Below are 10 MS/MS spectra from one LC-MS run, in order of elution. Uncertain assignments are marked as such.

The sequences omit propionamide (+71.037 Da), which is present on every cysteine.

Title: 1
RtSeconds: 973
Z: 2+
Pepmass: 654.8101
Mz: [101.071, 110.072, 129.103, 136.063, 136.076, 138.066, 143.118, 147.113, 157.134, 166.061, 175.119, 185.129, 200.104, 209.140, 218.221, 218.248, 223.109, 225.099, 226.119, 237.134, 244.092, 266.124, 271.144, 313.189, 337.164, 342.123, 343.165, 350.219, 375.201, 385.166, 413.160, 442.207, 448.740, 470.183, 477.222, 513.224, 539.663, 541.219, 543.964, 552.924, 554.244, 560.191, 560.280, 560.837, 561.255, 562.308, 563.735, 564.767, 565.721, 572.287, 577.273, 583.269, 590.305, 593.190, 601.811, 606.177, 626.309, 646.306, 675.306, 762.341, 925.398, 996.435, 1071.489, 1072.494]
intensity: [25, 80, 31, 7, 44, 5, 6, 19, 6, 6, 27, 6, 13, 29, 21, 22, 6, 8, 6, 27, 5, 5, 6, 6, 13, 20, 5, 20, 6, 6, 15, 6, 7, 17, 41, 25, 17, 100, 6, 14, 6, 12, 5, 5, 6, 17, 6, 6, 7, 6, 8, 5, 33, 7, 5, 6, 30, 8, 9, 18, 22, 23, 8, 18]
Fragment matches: 147.113 [y1 +K], 375.201 [y4 +GGN], 561.255 [y6 +AD], 675.306 [y7 +N], 762.341 [y8 +S], 925.398 [y9 +Y], 996.435 [y10 +A], 185.129 [b2 +IA], 313.189 [b3 +Q], 129.103 [y1-H2O], 554.244 [y11-NH3(2+)], 157.134 [a2], 646.306 [precursor-NH3(2+)], 101.071 [Q immonium], 136.076 [Y immonium]
Candidates:
1. IAQAYSNADGGNK [probable]

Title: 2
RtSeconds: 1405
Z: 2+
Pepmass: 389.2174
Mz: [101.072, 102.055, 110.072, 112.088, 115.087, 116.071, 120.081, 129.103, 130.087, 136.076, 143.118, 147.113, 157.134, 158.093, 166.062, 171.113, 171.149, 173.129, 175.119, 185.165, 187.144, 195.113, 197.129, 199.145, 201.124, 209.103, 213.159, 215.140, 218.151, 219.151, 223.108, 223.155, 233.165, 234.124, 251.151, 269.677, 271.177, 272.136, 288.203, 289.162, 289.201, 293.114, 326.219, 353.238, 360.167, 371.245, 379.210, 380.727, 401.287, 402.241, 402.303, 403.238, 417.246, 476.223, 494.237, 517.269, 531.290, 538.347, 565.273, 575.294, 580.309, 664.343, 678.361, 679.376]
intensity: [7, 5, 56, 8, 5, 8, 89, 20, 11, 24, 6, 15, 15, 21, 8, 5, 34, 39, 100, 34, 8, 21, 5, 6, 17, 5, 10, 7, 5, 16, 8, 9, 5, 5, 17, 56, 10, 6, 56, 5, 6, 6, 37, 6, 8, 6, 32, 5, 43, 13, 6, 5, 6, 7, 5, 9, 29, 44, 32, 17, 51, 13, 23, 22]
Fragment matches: 175.119 [y1 +R], 379.210 [y3 +FG], 494.237 [y4 +D], 565.273 [y5 +A], 664.343 [y6 +V], 213.159 [b2 +IV], 158.093 [y1-NH3], 476.223 [y4-H2O], 185.165 [a2], 112.088 [R-NH3 immonium], 120.081 [F immonium]
Candidates:
1. IVADFGR [likely]

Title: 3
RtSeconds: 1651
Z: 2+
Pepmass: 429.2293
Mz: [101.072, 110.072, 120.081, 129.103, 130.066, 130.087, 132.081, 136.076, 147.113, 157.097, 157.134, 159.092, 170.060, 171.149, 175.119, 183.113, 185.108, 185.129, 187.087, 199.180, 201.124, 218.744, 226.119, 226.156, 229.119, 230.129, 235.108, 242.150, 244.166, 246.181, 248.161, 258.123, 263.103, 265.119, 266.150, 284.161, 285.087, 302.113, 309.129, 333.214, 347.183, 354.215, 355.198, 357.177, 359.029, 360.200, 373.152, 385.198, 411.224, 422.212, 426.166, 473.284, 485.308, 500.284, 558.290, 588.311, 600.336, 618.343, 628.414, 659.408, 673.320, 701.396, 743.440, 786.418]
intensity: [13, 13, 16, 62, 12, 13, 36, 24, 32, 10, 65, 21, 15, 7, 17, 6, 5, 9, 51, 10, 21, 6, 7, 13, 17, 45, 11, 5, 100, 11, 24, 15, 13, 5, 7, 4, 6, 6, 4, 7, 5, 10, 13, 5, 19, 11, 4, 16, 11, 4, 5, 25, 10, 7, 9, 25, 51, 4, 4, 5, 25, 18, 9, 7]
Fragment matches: 147.113 [y1 +K], 244.166 [y2 +P], 485.308 [y4 +LQ], 600.336 [y5 +D], 786.418 [y6 +W], 258.123 [b2 +AW], 373.152 [b3 +D], 129.103 [y1-H2O], 130.087 [y1-NH3], 226.156 [y2-H2O], 354.215 [y3-H2O], 355.198 [y3-NH3], 385.198 [y6-NH3(2+)], 230.129 [a2], 357.177 [internal DLQ], 101.072 [Q immonium], 159.092 [W immonium]
Candidates:
1. AWDLQPK [probable]

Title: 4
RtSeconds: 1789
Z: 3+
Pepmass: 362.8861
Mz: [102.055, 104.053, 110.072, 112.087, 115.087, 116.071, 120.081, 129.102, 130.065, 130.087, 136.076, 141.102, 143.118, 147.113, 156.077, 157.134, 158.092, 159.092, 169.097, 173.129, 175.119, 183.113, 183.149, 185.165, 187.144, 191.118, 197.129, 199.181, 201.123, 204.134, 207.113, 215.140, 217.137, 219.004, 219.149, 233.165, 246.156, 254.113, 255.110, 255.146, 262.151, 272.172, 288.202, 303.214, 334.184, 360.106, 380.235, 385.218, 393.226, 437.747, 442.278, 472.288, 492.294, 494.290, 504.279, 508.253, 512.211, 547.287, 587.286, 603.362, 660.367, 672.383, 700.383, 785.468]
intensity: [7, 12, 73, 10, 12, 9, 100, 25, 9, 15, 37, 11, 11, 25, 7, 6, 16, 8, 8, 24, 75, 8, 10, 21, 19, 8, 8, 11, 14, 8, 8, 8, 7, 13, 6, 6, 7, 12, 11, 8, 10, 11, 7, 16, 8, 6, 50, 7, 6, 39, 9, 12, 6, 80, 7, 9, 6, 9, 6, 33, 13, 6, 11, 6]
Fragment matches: 175.119 [y1 +R], 303.214 [y2 +K], 547.287 [y4 +ED], 660.367 [y5 +L], 158.092 [y1-NH3], 199.181 [a2], 102.055 [E immonium], 112.087 [R-NH3 immonium]
Candidates:
1. ILSLLEDKR [unlikely]
2. VLLTLEDKR [unlikely]

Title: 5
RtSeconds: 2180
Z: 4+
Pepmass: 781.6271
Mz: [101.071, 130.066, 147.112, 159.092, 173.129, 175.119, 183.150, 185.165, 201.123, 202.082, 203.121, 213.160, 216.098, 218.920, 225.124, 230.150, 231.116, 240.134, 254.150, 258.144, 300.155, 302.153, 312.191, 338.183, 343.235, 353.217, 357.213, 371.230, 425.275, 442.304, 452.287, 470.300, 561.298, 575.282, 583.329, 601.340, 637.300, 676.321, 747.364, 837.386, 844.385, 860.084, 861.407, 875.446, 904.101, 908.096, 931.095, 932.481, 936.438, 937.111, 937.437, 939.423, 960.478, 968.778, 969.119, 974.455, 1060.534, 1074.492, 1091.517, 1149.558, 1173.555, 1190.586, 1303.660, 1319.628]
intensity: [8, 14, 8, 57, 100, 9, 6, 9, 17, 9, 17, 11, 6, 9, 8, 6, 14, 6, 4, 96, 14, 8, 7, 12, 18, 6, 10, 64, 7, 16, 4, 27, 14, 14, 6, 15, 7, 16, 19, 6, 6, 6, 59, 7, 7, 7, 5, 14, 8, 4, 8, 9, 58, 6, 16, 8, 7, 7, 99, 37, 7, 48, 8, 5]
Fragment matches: none
Candidates: no confident match
Some peaks fit a peptide that may have been co-isolated: SGLLVMVNADNNSVK (2+), giving 147.112 [y1], 258.144 [b3], 371.230 [b4], 470.300 [b5], 561.298 [y5], 601.340 [b6], 676.321 [y6], 747.364 [y7], 861.407 [y8], 960.478 [y9], 1091.517 [y10], 1190.586 [y11], 1303.660 [y12]

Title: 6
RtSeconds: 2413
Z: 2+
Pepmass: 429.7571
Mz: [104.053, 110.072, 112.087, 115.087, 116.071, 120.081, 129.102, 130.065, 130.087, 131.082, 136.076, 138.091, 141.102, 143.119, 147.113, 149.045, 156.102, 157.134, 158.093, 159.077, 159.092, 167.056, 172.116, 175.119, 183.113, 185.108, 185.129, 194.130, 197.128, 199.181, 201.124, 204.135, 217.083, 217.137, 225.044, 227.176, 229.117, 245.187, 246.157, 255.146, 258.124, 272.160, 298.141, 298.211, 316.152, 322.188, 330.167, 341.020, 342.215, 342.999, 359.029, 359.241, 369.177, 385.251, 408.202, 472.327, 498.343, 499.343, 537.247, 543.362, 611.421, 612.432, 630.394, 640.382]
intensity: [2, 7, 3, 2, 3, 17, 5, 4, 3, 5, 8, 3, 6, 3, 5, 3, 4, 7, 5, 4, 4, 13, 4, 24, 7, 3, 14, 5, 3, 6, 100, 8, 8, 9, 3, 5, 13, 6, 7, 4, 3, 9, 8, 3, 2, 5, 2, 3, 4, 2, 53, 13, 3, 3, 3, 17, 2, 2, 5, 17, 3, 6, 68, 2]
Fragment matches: 175.119 [y1 +R], 246.157 [y2 +A], 359.241 [y3 +L], 472.327 [y4 +L], 543.362 [y5 +A], 630.394 [y6 +S], 229.117 [b2 +DL], 316.152 [b3 +S], 158.093 [y1-NH3], 342.215 [y3-NH3], 298.141 [b3-H2O], 369.177 [b4-H2O], 201.124 [a2], 131.082 [internal SA-CO], 157.134 [internal AL-CO], 159.077 [internal SA], 185.129 [internal AL], 199.181 [internal LL-CO], 227.176 [internal LL], 272.160 [internal LSA], 298.211 [internal ALL], 112.087 [R-NH3 immonium]
Candidates:
1. DLSALLAR [probable]

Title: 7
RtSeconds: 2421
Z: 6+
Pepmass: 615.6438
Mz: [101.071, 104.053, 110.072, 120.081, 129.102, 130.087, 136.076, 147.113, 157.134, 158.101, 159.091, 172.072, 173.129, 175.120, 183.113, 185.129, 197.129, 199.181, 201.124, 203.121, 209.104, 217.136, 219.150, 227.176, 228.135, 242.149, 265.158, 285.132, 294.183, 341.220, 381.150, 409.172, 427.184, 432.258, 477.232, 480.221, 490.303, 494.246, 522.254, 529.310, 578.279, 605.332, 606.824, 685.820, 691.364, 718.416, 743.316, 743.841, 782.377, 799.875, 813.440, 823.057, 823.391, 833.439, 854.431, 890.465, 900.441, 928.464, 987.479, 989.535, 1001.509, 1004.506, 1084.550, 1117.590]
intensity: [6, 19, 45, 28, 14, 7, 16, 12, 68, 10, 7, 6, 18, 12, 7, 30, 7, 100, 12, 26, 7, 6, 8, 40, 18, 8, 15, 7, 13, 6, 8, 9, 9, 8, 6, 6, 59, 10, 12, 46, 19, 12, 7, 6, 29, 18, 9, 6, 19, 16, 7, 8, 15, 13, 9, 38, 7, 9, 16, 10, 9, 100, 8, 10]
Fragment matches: none
Candidates: not identified

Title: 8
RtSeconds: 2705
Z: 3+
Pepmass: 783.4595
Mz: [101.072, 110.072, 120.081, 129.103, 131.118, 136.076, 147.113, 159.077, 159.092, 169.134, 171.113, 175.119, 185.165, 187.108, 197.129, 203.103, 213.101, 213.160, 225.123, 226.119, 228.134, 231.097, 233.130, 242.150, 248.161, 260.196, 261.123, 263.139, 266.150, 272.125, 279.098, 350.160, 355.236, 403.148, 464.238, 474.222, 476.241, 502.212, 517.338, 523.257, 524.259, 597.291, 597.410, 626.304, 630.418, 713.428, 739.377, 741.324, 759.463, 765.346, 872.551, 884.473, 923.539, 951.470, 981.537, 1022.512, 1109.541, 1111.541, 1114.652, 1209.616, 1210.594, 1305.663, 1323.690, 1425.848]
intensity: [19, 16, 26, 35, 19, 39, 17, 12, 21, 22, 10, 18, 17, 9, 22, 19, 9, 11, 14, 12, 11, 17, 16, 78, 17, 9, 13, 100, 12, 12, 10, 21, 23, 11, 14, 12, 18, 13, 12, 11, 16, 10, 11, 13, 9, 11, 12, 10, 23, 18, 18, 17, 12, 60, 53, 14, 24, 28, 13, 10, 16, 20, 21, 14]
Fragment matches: 147.113 [y1 +K], 260.196 [y2 +L], 517.338 [y5 +GTV], 630.418 [y6 +L], 759.463 [y7 +E], 872.551 [y8 +I], 1114.652 [y10 +NQ], 1425.848 [y13 +PTL], 713.428 [y13(2+)], 923.539 [b9], 129.103 [y1-H2O], 101.072 [Q immonium]
Candidates:
1. GNKPVISVQPTLNQIELGTVLK [probable]

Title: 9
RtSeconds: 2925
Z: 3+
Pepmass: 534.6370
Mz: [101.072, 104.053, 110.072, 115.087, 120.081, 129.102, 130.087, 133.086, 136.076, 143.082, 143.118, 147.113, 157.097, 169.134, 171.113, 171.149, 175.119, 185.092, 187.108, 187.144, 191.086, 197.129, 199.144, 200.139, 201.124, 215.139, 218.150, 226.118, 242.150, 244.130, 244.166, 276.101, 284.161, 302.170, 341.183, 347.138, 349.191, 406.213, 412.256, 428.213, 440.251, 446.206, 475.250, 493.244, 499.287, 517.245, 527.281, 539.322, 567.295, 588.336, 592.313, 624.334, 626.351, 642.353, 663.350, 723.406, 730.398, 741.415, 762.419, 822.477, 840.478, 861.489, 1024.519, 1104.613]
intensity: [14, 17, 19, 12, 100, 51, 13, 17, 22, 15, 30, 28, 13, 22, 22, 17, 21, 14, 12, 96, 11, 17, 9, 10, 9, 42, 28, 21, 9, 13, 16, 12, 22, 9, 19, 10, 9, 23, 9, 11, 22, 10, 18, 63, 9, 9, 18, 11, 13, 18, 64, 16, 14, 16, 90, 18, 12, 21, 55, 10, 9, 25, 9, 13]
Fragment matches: 147.113 [y1 +K], 218.150 [y2 +A], 349.191 [y3 +M], 406.213 [y4 +G], 493.244 [y5 +S], 592.313 [y6 +V], 663.350 [y7 +A], 762.419 [y8 +V], 861.489 [y9 +V], 1104.613 [y12 +SGV], 215.139 [b2 +TL], 302.170 [b3 +S], 642.353 [b7], 741.415 [b8 +V], 840.478 [b9 +V], 129.102 [y1-H2O], 130.087 [y1-NH3], 200.139 [y2-H2O], 201.124 [y2-NH3], 197.129 [b2-H2O], 284.161 [b3-H2O], 624.334 [b7-H2O], 723.406 [b8-H2O], 822.477 [b9-H2O], 187.144 [a2], 143.118 [internal VA-CO], 157.097 [internal GV], 171.113 [internal VA], 171.149 [internal VV-CO], 185.092 [internal SP], 187.108 [internal VS], 199.144 [internal VV], 226.118 [internal VSG-H2O], 244.130 [internal VSG], 276.101 [internal SGM], 341.183 [internal PVSG], 347.138 [internal SGMA], 440.251 [internal PVSGV], 539.322 [internal PVSGVV], 104.053 [M immonium]
Candidates:
1. TLSPVSGVVVAVSGMAK [confident]

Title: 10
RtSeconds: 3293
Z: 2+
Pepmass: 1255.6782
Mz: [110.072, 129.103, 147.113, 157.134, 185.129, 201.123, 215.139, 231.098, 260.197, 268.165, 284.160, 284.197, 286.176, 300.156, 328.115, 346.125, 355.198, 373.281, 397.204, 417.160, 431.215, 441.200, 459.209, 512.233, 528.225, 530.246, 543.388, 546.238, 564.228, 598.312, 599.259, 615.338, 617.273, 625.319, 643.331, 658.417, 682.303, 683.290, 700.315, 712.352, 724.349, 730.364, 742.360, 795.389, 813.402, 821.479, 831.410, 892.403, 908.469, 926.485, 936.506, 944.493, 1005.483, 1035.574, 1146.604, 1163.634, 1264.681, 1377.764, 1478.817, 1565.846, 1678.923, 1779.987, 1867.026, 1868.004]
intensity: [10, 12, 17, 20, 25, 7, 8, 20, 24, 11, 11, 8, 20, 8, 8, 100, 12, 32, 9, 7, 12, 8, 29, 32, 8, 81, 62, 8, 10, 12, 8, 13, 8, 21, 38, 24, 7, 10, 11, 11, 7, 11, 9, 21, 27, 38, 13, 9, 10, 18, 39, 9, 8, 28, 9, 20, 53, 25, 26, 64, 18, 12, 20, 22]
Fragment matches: none
Candidates: unknown

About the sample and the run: Proteins were digested with trypsin. Mass spectrometer: Q Exactive.